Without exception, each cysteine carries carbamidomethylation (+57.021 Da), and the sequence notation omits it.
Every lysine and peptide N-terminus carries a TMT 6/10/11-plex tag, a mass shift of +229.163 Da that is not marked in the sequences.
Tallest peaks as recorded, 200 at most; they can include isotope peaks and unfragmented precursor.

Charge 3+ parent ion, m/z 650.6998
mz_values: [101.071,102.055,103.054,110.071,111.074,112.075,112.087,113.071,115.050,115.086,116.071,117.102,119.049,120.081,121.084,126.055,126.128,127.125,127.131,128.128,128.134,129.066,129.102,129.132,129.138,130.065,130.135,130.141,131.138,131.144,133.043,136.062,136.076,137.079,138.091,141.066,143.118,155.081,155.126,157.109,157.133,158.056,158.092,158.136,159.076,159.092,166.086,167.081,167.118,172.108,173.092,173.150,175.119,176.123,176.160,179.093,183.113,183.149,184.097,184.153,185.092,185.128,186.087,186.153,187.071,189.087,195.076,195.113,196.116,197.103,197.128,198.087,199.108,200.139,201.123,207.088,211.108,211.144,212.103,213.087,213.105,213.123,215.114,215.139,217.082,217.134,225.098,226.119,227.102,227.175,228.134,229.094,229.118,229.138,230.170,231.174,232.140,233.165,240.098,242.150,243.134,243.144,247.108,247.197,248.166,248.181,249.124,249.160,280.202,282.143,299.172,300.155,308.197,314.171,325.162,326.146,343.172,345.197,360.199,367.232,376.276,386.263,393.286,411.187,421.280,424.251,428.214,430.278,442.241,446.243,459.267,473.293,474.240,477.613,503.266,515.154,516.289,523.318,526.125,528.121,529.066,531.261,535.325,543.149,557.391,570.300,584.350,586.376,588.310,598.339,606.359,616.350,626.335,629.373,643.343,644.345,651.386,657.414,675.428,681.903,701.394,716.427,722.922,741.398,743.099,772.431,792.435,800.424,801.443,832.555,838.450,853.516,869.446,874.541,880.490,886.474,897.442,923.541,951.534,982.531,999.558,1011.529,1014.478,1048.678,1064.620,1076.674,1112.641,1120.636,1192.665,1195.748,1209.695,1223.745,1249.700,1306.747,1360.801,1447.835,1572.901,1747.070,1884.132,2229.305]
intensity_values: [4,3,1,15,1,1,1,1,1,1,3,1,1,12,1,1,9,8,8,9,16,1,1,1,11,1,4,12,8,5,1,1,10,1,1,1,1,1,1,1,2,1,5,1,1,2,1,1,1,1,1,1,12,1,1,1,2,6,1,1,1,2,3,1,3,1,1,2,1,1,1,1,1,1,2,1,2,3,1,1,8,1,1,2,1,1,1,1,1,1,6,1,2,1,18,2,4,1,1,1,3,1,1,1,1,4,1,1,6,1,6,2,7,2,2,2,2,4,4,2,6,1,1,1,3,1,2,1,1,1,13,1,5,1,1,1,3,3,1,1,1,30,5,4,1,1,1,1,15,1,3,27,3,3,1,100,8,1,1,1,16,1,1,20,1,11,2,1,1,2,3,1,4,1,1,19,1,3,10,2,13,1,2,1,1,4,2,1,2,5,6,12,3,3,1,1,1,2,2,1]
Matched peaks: 101.07 -> Q immonium | 102.06 -> E immonium | 112.09 -> R-NH3 immonium | 126.13 -> tag reporter | 127.13 -> tag reporter | 127.13 -> tag reporter | 128.13 -> tag reporter | 128.13 -> tag reporter | 129.13 -> tag reporter | 129.14 -> tag reporter | 130.14 -> tag reporter | 130.14 -> tag reporter | 131.14 -> tag reporter | 131.14 -> tag reporter | 157.11 -> y1-H2O | 157.13 -> AL-CO internal | 158.09 -> y1-NH3 | 158.14 -> AL-CO internal M+1 | 159.08 -> EG-CO internal | 167.12 -> PP-CO internal | 175.12 -> y1 | 176.12 -> y1 M+1 | 183.15 -> LP-CO internal | 184.15 -> LP-CO internal M+1 | 185.13 -> AL internal | 186.09 -> NA internal | 187.07 -> EG internal | 195.11 -> PP internal | 196.12 -> PP internal M+1 | 200.14 -> LN-CO internal | 201.12 -> EV-CO internal | 211.11 -> EV-H2O internal | 211.14 -> LP internal | 215.11 -> y2-NH3 | 215.14 -> LE-CO internal | 227.18 -> IL internal | 228.13 -> LN internal | 229.12 -> EV internal | 229.14 -> LN internal M+1 | 230.17 -> whole tag | 231.17 -> whole tag M+1 | 232.14 -> y2 | 243.13 -> LE internal | 282.14 -> EGL-H2O internal | 299.17 -> LNA internal | 300.16 -> EGL internal | 308.20 -> LPP internal | 314.17 -> ALE internal | 343.17 -> y3-NH3 | 345.20 -> b1 | 360.20 -> y3 | 421.28 -> LPPI internal | 428.21 -> NALE internal | 442.24 -> y4-NH3 | 446.24 -> a2 | 459.27 -> y4 | 474.24 -> b2 | 503.27 -> a3 | 531.26 -> b3 | 535.33 -> PPILN internal | 570.30 -> y5-H2O | 588.31 -> y5 | 606.36 -> PPILNA internal | 616.35 -> a4 | 626.34 -> b4-H2O | 644.35 -> b4 | 701.39 -> y6 | 741.40 -> b5 | 772.43 -> y7 | 838.45 -> b6 | 869.45 -> y8-NH3 | 886.47 -> y8 | 923.54 -> a7 | 951.53 -> b7 | 982.53 -> y9-NH3 | 999.56 -> y9 | 1064.62 -> b8 | 1112.64 -> y10 | 1192.67 -> y11-NH3 | 1209.70 -> y11 | 1249.70 -> b10 | 1306.75 -> y12
Best match: DEGLPPILNALEVQGR (near certain, 99%)
Precursor error: -0.5 ppm
Matched intensity: 73%
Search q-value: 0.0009
From protein: ATP synthase F(1) complex subunit beta, mitochondrial (ATP5F1B, P06576)
Location: 76-91
Protein's organism: Homo sapiens
Precursor neutral mass: 1949.078 Da
Termini: one end was not made by the enzyme
Order taken from the database: none

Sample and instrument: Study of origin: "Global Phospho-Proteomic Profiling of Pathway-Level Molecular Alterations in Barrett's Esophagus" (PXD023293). Species of origin: Homo sapiens. Conditions of this sample: material: esophageal biopsy; multiplexed: Barrett's esophagus, paired adjacent normal and non-Barrett's control biopsies. The peptides come from proteins digested with trypsin. Analysis was carried out on Q Exactive HF-X. These are deconvoluted peaks, so an ion of higher charge, the precursor included, can appear at its 1+ m/z.